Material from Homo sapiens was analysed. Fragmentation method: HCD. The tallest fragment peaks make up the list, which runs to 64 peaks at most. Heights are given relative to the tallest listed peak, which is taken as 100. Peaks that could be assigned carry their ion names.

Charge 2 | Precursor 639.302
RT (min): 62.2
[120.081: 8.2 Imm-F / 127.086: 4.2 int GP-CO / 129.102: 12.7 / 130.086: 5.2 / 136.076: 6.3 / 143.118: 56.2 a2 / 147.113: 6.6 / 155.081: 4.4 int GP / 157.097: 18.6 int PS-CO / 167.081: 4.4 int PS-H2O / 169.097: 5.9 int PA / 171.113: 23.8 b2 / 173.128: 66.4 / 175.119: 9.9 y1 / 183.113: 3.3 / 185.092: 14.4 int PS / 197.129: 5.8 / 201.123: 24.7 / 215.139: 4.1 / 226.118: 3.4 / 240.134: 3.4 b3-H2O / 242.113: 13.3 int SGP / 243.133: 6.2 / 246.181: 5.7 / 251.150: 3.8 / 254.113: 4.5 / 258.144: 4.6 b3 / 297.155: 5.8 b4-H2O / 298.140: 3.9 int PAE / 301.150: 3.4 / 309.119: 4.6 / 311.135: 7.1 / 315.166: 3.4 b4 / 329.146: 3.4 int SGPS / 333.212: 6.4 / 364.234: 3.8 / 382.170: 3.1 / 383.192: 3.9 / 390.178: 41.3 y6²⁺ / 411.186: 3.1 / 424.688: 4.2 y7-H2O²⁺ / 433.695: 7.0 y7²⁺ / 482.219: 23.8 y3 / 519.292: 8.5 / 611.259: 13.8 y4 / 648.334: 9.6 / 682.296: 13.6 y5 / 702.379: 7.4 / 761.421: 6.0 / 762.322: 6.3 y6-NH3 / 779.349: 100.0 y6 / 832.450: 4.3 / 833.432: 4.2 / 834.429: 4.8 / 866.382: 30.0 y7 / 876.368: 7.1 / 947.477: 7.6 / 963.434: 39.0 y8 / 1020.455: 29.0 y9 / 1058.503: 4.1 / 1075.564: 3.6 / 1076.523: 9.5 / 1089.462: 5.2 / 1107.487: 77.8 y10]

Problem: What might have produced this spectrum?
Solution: AVSGPSPAEFC[Carbamidomethyl]R (confidence 0.99)